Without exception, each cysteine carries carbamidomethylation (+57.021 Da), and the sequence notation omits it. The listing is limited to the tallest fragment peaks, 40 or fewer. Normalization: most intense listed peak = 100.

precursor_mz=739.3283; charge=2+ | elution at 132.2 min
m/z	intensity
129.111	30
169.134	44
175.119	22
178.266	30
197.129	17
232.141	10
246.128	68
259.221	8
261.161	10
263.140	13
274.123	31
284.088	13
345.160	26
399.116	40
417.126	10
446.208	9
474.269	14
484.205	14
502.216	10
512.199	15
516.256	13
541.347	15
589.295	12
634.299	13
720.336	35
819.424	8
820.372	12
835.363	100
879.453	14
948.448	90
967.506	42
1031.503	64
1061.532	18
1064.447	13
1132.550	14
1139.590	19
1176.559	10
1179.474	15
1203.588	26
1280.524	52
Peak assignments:
175.119,y1
284.088,b3-H2O
399.116,b4-H2O
417.126,b4
474.269,y4
512.199,b5-H2O
589.295,y5
720.336,y6
835.363,y7
948.448,y8
1061.532,y9
1176.559,y10
Peptide call: EGDN[+0.9840]LLDMDEVAR
Assignment confidence: very high
Formula: C59H96N16O26S
Error: +1.2 ppm
Share of listed intensity explained: 37%
Bonds covered: 8 of 12
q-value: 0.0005
Protein's organism: Rhizobium etli

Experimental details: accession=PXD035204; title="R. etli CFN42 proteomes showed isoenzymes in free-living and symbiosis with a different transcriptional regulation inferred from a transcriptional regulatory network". Sample: Rhizobium etli CFN 42. Sample details: strain: CFN42; material: free-living cells; setting: free-living culture; time: 6 h growth; medium: minimal medium with ammonium chloride and succinate. The peptides result from digestion with trypsin. Instrument: LTQ; fragmentation: HCD.